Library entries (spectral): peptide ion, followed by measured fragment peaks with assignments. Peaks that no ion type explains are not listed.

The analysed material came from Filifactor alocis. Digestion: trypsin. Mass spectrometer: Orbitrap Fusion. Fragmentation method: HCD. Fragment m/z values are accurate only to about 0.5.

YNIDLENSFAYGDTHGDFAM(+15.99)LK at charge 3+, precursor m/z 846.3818
147.16[151] y1
261.07[223] b2-NH3
278.11[999] b2
518.34[206] y9++
625.29[199] y5
685.68[150] y12++
793.81[157] b14-H2O++ or b14-NH3++
794.73[170] y14++
829.48[163] y15-H2O++
838.69[241] y15++
895.55[666] y16++
959.96[324] y17++
1016.21[229] y18++
1035.41[268] y9
1073.98[853] y19++
1130.58[368] y20++
1207.40[228] y11
1208.33[168] y11 iso1
1370.48[301] y12
1441.55[239] y13
Estimated confidence: 99%

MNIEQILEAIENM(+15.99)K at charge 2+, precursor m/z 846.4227
246.06[999] b2
294.14[183] y2
359.21[381] b3
408.09[245] y3
473.31[191] y8-H2O++
488.23[194] b4
537.17[248] y4
598.16[200] b5-H2O
616.30[236] b5
650.25[161] y5
712.30[227] b6-NH3
721.24[323] y6
729.33[150] b6
842.22[94] b7
850.38[382] y7
851.38[127] y7 iso1
963.31[840] y8
964.39[325] y8 iso1
1076.53[326] y9
1077.52[179] y9 iso1
1187.61[161] y10-NH3
1204.50[234] y10
1205.45[186] y10 iso1
1316.53[104] y11-NH3
1333.56[294] y11
1334.49[135] y11 iso1
Estimated confidence: 99%

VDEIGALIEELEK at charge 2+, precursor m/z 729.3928
187.07[160] a2
197.06[47] b2-H2O
215.04[631] b2
276.15[85] y2
316.15[90] a3
344.09[784] b3
389.22[104] y3
429.14[82] a4
457.26[64] b4
518.25[137] y4
613.20[76] y11-H2O++
647.37[189] y5
648.28[88] y5 iso1
760.35[360] y6
761.24[138] y6 iso1
873.48[277] y7
874.46[164] y7 iso1
944.47[157] y8
945.40[94] y8 iso1
1001.44[999] y9
1002.41[695] y9 iso1
1114.56[206] y10
1115.50[155] y10 iso1
1243.64[60] y11
1358.72[56] y12
1359.63[55] y12 iso1
Estimated confidence: 99%